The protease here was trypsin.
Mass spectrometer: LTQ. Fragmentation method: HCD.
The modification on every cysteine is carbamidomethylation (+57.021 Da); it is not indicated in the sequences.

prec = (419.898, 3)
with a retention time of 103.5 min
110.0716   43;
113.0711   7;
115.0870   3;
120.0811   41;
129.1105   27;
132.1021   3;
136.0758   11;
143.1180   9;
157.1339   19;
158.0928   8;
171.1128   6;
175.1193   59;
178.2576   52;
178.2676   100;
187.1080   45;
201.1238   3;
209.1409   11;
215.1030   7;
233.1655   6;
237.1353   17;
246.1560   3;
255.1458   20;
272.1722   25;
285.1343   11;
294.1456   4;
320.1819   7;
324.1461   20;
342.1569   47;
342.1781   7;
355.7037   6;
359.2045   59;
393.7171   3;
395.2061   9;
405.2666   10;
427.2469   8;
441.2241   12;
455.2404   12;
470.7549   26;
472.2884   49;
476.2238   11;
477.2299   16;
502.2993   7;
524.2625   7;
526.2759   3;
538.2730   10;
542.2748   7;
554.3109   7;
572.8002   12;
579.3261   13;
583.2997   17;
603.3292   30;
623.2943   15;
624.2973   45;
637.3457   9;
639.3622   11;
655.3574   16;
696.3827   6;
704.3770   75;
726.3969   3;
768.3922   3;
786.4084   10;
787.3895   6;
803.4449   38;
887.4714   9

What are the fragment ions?
110.0716: imm(H); 120.0811: imm(F); 143.1180: a2; 158.0928: y1-NH3; 171.1128: b2; 175.1193: y1; 201.1238: int(VT); 209.1409: int(HV-CO); 237.1353: int(HV); 255.1458: y2-NH3; 272.1722: y2; 285.1343: int(FH); 342.1569: int(GFH); 342.1781: y3-NH3; 359.2045: y3; 393.7171: y7-NH3^2+; 427.2469: a4; 441.2241: int(GFHV); 455.2404: b4; 470.7549: y8^2+; 472.2884: y4; 554.3109: b5; 572.8002: y10^2+; 603.3292: y5; 637.3457: b6-H2O; 655.3574: b6; 704.3770: y6; 768.3922: b7-H2O; 803.4449: y7

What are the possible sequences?
LGFHVTMISPR - 99%